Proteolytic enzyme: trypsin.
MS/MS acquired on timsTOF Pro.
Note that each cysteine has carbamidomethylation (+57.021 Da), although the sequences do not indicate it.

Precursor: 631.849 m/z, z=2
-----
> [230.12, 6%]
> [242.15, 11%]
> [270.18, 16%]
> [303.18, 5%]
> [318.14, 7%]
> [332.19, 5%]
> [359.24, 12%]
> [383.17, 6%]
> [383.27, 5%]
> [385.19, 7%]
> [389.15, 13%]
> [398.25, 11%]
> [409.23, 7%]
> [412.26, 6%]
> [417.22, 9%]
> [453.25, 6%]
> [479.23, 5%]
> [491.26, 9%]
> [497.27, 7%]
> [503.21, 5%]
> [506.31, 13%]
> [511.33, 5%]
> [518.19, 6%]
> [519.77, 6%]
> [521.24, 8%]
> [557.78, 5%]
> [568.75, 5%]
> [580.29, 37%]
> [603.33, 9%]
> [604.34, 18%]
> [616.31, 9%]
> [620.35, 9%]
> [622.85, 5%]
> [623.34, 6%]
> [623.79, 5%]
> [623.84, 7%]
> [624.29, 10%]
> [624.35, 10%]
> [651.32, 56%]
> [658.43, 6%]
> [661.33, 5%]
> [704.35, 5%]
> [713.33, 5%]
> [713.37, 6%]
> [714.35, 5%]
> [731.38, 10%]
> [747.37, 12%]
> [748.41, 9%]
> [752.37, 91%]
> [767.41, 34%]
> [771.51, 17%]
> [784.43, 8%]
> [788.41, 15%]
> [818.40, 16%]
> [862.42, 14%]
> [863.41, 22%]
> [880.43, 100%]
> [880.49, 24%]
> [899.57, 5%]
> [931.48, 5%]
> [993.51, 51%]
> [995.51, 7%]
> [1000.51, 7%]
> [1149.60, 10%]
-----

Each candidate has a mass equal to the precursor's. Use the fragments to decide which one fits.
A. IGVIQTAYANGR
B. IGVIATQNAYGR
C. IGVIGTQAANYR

A: IGVIQTAYANGR.

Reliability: confident, 99%
Fragment assignments: y4 417.22, y5 580.29, y6 651.32, y7 752.37, y8 880.43, y9 993.51, y11 1149.60, b3 270.18, b4 383.27, b5 511.33, y8-H2O 862.42, y8-NH3 863.41, prec-H2O^2+ 622.85, int QT 230.12, int IQ 242.15